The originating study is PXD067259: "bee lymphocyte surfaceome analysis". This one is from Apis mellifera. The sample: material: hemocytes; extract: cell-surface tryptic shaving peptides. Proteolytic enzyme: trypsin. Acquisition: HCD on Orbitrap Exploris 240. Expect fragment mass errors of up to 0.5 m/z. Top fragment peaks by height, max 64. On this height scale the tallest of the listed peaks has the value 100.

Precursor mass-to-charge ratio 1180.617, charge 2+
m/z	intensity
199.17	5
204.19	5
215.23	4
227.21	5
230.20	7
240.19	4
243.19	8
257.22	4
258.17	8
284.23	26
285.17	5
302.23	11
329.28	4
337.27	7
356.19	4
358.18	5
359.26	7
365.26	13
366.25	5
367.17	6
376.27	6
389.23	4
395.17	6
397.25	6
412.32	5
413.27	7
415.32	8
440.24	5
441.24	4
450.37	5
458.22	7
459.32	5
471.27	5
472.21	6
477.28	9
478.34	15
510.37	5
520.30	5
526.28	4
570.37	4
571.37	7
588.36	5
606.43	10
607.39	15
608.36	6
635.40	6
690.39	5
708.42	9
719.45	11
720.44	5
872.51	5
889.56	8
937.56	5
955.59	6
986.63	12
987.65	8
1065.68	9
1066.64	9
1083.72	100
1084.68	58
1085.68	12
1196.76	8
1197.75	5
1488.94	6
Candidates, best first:
- STIIEDNVEYLPPGIIETTQK, probability 0.99
Modified residues: none
Chemical formula: C105H170N24O37
Explained intensity: 57%
Bond coverage: 11 of 20
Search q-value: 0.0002
Protein match: WD repeat-containing protein 43 (LOC409353, A0A7M7GYA2)
Residues: 365-385
Species: Apis mellifera
Neutral mass: 2359.219 Da
Order not shown by the fragments: S1-I3, E5-V8, E9-Y10, G14-I15, T19-K21
Labelled peaks: 1083.72 = y10+; 1084.68 = y10+ M+1; 284.23 = b3-H2O+; 986.63 = y9+; 302.23 = b3+; 719.45 = y6+; 606.43 = y5+; 1065.68 = y10-H2O+; 477.28 = y4+; 889.56 = y8+; 258.17 = y2-NH3+; 415.32 = b4+; 987.65 = y9+ M+1; 1196.76 = y11+; 359.26 = y3-NH3+; 1488.94 = y13+; 376.27 = y3+; 397.25 = b4-H2O+; 720.44 = y6+ M+1; 1197.75 = y11+ M+1; 588.36 = y5-H2O+; 358.18 = y3-H2O+; 526.28 = b5-H2O+; 257.22 = y2-H2O+